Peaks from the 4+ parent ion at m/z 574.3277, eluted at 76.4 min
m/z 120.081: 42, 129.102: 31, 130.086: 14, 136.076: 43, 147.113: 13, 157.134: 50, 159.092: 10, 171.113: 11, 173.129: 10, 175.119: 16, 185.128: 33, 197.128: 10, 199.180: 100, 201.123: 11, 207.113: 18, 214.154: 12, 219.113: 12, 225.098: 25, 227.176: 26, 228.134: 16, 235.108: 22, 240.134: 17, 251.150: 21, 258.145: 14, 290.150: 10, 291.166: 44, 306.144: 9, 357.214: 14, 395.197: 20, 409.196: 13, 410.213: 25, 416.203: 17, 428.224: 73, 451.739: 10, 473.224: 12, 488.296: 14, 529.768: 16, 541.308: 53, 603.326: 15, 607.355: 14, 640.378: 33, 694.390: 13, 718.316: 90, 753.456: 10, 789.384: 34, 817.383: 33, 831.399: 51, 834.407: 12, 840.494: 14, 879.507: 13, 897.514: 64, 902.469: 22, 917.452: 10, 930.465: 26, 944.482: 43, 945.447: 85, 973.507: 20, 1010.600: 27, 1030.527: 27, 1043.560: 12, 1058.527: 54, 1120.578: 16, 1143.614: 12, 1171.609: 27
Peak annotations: y1 +K = 147.113 | y3 +SG = 291.166 | y4 +H = 428.224 | y5 +L = 541.308 | y6 +V = 640.378 | y7 +L = 753.456 | y8 +S = 840.494 | y9 +G = 897.514 | y10 +L = 1010.600 | b2 +IL = 227.176 | b8 = 944.482 | b9 +V = 1043.560 | b10 +Q = 1171.609 | y1-H2O = 129.102 | y1-NH3 = 130.086 | y4-H2O = 410.213 | y9-H2O = 879.507 | a2 = 199.180 | a10 = 1143.614 | internal LGS-H2O = 240.134 | internal LGS = 258.145 | internal GSLV = 357.214 | Y immonium = 136.076
Proposed sequence: ILGERPYDVQILGSLVLHSGK
Match probability: 0.99
Alternative assignments: nothing close
PTMs: none
Chemical formula: C104H172N28O30
Intensity explained: 43%
Residues whose order the peaks leave open: G3-D8, S19-G20

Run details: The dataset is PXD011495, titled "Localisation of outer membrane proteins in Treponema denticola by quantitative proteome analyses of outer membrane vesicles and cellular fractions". In terms of species, the sample is from Treponema denticola ATCC 35405. Experimental condition: strain: ATCC 35405. Enzymatic digestion was performed using trypsin. Data were collected on Q Exactive.